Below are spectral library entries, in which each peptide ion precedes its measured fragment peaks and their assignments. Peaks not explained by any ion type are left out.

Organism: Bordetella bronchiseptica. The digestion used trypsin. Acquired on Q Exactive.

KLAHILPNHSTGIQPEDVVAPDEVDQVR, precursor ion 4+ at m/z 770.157
101.071(130) imm. Q|102.056(57) imm. E|110.072(212) imm. H|141.102(90) int AP-CO|143.118(56) int GI-CO
158.092(53) y(1)-NH3+|169.098(63) int AP|171.113(49) int GI|175.119(244) y(1)+|185.092(59) int PD-CO
199.108(80) int PE-CO|213.087(147) int PD|227.103(132) int PE|274.187(55) y(2)+|342.130(777) int PED
402.247(201) y(3)+|441.199(155) int PEDV|450.283(53) b(4)+|479.237(199) y(8)++|514.755(67) y(9)++
517.273(100) y(4)+|563.364(87) b(5)+|616.341(127) y(5)+|676.453(150) b(6)+|691.901(91) b(13)++
745.385(226) y(6)+|755.927(260) b(14)++|860.411(235) y(7)+|926.486(220) b(17)++|957.464(999) y(8)+
976.017(72) b(18)++|976.524(97) b(18)++ M+1|1028.501(330) y(9)+|1127.577(146) y(10)+
Estimated probability: 0.99